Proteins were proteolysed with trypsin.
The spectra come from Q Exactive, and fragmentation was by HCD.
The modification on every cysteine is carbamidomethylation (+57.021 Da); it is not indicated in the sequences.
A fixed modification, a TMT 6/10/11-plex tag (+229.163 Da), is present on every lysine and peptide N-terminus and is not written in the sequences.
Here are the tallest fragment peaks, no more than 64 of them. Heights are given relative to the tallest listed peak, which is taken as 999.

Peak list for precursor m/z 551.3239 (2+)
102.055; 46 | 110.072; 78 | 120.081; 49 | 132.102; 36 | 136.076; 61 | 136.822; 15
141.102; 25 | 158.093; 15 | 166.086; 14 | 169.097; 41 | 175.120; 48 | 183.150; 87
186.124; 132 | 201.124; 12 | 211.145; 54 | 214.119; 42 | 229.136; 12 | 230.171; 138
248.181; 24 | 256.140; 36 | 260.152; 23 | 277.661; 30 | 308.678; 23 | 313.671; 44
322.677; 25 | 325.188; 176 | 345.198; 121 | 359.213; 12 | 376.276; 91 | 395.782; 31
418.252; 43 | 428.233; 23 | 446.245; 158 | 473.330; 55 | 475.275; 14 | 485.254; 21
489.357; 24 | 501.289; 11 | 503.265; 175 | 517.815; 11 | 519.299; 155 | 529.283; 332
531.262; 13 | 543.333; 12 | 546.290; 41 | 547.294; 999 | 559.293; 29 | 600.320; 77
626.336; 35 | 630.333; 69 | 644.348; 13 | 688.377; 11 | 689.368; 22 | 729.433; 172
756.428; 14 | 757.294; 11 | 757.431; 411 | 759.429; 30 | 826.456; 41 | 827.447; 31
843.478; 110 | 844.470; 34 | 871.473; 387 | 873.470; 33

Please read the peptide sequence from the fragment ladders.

Precursor record: m/z 551.3239 | charge 2+ | neutral mass 1100.633 Da.

b series, read from the N-terminus, starting from a proton (1.007):
b1 345.198: +344.191 = D with the terminal +229.16
b2 446.245: +101.047 = T
b3 547.294: +101.049 = T
b4 644.348: +97.054 = P
b5 757.431: +113.083 = L/I
b6 871.473: +114.042 = N
Subtracting water and the last b ion from MH+: 212.16 = possibly L/I + V (order not shown)

Result: DTTPLN[212.16 Da], incomplete where a mass is shown. Leu and Ile weigh the same, so both are written L.

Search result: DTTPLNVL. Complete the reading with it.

Gap 212.16 -> VL (212.152)
Whole peptide: calculated 1100.628 Da, measured 1100.633.

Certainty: near certain
Ions assigned:
mz,ion
547.294,b3
757.431,b5
871.473,b6
529.283,b3-18
325.188,int(PLN)
729.433,a5
446.245,b2
519.299,a3
230.171,whole tag
186.124,int(NV-28)
345.198,b1
843.478,a6
183.150,int(PL-28)
211.145,int(PL)
418.252,a2
214.119,int(NV)
132.102,y1
626.336,b4-18
428.233,b2-18
644.348,b4